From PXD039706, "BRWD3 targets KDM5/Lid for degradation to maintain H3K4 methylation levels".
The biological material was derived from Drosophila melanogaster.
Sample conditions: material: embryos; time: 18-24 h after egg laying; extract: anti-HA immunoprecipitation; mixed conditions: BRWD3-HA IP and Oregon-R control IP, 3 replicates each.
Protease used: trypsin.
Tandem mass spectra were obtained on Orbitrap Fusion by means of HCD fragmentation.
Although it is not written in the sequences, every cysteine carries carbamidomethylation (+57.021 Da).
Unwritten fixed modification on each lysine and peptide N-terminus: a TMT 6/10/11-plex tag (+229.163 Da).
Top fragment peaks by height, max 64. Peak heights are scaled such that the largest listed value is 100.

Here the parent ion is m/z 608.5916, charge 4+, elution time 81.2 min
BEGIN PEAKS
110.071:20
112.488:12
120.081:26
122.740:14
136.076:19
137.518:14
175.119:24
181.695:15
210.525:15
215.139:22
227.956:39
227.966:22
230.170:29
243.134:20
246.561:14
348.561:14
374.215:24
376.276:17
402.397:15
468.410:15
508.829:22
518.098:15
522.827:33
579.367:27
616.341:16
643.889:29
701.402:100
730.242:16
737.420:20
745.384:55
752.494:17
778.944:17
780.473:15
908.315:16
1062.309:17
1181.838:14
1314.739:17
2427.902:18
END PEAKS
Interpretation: KIQSELEDATIELEAQR - almost certain
Monoisotopic mass: 2430.3372 Da
Matched intensity: 39%
Cleavages seen: 8 of 16
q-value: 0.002
From protein: Myosin heavy chain, non-muscle (zip, Q99323)
Taxon: Drosophila melanogaster
Precursor neutral mass: 2430.337 Da
Order taken from the database: K1-E5, A9-I11, L13-E14, A15-Q16
Interpreted peaks: 175.119 y1, 230.170 cleaved tag, 374.215 y3, 522.827 b5(2+), 579.367 b6(2+), 616.341 y5, 643.889 b7(2+), 701.402 b8(2+), 745.384 y6